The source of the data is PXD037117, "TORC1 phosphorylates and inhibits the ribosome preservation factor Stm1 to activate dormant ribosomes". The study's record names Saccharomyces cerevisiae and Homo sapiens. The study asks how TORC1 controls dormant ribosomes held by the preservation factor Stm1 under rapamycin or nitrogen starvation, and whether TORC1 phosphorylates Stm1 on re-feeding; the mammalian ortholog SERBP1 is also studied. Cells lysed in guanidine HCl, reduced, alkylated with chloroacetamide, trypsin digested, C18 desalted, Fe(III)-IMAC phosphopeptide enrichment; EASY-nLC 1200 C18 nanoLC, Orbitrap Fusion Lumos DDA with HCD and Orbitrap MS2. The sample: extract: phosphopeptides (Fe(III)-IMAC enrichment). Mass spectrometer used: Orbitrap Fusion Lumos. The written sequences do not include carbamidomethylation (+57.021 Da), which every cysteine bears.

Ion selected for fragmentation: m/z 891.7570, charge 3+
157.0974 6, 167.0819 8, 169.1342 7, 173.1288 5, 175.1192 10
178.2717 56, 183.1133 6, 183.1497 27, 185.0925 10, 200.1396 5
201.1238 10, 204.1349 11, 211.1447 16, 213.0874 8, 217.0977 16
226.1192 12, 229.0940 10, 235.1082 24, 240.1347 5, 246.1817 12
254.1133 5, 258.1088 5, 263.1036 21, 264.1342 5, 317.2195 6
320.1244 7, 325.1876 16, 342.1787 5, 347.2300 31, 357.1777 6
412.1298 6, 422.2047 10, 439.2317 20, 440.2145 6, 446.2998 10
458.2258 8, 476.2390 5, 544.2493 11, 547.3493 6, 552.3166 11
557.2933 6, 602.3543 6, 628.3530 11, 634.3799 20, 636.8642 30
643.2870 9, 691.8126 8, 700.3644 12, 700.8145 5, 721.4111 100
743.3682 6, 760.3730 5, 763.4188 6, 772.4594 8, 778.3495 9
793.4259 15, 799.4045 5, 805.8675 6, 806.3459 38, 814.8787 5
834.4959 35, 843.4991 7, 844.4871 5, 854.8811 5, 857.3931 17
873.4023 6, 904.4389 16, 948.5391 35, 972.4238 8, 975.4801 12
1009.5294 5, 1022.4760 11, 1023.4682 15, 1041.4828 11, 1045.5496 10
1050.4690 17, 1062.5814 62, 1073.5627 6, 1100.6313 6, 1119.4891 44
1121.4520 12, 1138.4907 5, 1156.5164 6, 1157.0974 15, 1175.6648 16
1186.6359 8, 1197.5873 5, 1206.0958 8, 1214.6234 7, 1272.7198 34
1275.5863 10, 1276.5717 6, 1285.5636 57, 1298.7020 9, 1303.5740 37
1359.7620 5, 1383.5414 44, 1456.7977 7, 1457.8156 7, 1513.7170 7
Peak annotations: 721.4111 is y7, 1062.5814 is y10, 1383.5414 is b12-H2O, 1119.4891 is b10-H3PO4, 806.3459 is b7, 1303.5740 is b12-H3PO4, 948.5391 is y9, 834.4959 is y8, 1272.7198 is y12, 347.2300 is y3, 636.8642 is y12++, 183.1497 is PL-CO internal, 235.1082 is a2, 263.1036 is b2, 439.2317 is PLNN internal, 634.3799 is y6, 1050.4690 is b9, 211.1447 is PL internal, 1175.6648 is y11, 325.1876 is PLN internal, 1157.0974 is y22-H3PO4++, 246.1817 is y2, 1022.4760 is a9, 552.3166 is PLNNI internal, 628.3530 is y12-NH3++, 201.1238 is IS internal, 1045.5496 is y10-NH3, 185.0925 is PS internal, 229.0940 is NN internal, 446.2998 is y4, 778.3495 is a7, 1206.0958 is y22++, 167.0819 is PS-H2O internal, 1513.7170 is b14-H3PO4, 1457.8156 is y14 M+1, 1456.7977 is y14, 1214.6234 is y23-H3PO4++, 320.1244 is b3, 763.4188 is y15-H3PO4++, 547.3493 is y5, 183.1133 is IS-H2O internal, 157.0974 is PS-CO internal, 412.1298 is PFS[Phospho] internal, 1359.7620 is y13, 700.8145 is b13-H3PO4++, 342.1787 is LNN internal, 173.1288 is IS-CO internal
Top candidate: FDGSENRPFS[Phospho]PSPLNNISSTVTVK (98%)
Modified residues: phosphorylation on S10 | Elemental formula: C113H178N31O42P | Calculated monoisotopic mass: 2672.2483 Da